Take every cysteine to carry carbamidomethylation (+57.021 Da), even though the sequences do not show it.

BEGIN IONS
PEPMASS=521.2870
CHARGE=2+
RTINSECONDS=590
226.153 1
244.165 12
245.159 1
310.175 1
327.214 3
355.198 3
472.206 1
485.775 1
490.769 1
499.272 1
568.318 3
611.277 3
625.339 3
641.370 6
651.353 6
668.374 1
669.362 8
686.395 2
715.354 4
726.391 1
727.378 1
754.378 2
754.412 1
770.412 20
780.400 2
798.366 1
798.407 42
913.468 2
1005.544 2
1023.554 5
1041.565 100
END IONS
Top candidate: AVRPSGTEPK
ID confidence: 99%
Modifications: none | Elemental formula: C44H76N14O15 | Precursor mass error: -1.9 ppm | Bonds covered: 5 of 9 | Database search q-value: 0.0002 | Observed mass: 1040.559 Da | Cleavage: one end was not made by the enzyme
Fragment assignments:
226.153 → y2-H2O
244.165 → y2
327.214 → b3
355.198 → y3-H2O
485.775 → y9 2+
568.318 → b6
641.370 → a7
651.353 → b7-H2O
669.362 → b7
715.354 → y7
770.412 → a8
780.400 → b8-H2O
798.407 → b8
1041.565 → p

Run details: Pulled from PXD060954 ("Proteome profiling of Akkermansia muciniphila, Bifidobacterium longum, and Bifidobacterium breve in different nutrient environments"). The sample originates from Akkermansia muciniphila ATCC BAA-835. The sample: strain: ATCC BAA-835; treatment: monoculture; medium: BHI base medium; material: cell pellet; time: 24 h. The enzyme used for digestion was trypsin. The mass spectrometer used for acquisition was timsTOF Pro.